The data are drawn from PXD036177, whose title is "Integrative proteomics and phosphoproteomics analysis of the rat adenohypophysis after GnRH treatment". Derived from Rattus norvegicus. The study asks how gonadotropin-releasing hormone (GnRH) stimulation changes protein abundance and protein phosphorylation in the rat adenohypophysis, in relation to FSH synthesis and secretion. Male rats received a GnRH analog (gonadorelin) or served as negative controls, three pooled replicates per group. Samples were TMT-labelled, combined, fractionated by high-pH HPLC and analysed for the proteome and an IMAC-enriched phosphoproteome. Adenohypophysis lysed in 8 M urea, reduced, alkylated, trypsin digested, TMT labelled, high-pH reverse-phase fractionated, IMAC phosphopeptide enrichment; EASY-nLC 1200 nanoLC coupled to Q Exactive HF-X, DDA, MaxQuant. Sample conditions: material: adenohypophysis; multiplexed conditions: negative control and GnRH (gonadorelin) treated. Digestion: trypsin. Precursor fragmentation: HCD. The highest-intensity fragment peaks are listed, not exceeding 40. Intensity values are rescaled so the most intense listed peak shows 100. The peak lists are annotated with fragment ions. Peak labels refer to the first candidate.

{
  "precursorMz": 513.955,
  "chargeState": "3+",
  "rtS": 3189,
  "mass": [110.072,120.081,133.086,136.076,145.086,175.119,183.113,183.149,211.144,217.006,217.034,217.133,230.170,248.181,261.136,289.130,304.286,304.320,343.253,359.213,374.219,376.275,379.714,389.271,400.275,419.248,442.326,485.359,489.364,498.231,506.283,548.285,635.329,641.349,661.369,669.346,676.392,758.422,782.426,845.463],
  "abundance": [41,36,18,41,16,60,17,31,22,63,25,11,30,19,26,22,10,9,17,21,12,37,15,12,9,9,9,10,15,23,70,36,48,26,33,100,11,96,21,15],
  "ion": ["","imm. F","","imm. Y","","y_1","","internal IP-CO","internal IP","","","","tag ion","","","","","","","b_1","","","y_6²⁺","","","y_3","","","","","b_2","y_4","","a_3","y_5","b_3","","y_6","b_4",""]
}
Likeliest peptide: [TMT6plex]-EFYIPLEMLR
How sure: almost certain
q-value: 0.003
Protein match: Phosphatidylinositol 4-kinase alpha (Pi4ka, O08662)
Species: Rattus norvegicus
Neutral mass: 1538.843 Da